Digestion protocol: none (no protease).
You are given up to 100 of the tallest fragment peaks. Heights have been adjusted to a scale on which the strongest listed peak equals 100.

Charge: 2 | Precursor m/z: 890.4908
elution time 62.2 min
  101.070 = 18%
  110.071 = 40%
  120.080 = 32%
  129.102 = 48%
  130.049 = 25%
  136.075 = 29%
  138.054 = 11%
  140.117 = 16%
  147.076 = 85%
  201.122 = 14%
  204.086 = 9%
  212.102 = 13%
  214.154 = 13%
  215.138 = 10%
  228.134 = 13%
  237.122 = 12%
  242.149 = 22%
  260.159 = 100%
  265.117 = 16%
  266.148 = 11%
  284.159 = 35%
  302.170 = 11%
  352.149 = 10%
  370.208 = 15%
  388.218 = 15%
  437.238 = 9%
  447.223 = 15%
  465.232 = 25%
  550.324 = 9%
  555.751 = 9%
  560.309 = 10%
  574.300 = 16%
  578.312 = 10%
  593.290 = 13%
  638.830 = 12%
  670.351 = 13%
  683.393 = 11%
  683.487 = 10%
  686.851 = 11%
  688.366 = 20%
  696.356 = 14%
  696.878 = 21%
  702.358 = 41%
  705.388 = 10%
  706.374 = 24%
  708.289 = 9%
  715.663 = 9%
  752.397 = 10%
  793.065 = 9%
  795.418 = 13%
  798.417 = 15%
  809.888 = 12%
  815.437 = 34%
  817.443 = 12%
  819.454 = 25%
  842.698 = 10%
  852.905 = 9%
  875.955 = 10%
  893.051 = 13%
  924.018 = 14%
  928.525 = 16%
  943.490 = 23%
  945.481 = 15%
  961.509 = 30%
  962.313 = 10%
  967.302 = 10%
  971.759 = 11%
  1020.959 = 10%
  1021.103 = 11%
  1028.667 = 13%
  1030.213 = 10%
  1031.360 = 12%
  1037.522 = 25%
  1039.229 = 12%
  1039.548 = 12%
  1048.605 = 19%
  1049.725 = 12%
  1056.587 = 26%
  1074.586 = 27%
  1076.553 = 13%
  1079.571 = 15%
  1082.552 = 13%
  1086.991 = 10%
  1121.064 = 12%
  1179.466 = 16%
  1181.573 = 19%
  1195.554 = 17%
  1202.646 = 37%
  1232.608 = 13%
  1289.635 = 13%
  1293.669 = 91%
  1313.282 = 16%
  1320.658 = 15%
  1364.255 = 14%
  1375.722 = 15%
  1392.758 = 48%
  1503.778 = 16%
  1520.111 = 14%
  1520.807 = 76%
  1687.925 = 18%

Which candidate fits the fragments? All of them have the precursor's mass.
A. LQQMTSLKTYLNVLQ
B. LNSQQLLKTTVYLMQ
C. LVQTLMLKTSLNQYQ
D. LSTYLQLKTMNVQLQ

D
For the b and y ions, the match counts are 6 for A, 3 for B, 2 for C and 18 for D.

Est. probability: 99%
Peak annotations: 147.076 -> y1 +Q, 260.159 -> y2 +L, 388.218 -> y3 +Q, 961.509 -> y8, 1074.586 -> y9 +L, 1202.646 -> y10 +Q, 201.122 -> b2 +LS, 302.170 -> b3 +T, 465.232 -> b4 +Y, 578.312 -> b5 +L, 706.374 -> b6 +Q, 819.454 -> b7 +L, 1048.605 -> b9 +KT, 1293.669 -> b11 +MN, 1392.758 -> b12 +V, 696.878 -> b12++, 1520.807 -> b13 +Q, 817.443 -> b14++ +L, 130.049 -> y1-NH3, 242.149 -> y2-H2O, 370.208 -> y3-H2O, 943.490 -> y8-H2O, 1056.587 -> y9-H2O, 284.159 -> b3-H2O, 447.223 -> b4-H2O, 560.309 -> b5-H2O, 688.366 -> b6-H2O, 638.830 -> b11-NH3++, 1375.722 -> b12-NH3, 1503.778 -> b13-NH3, 752.397 -> b13-NH3++, 437.238 -> a4, 550.324 -> a5, 228.134 -> VQ internal, 237.122 -> TY-CO internal, 265.117 -> TY internal, 352.149 -> STY internal, 101.070 -> imm(Q), 136.075 -> imm(Y)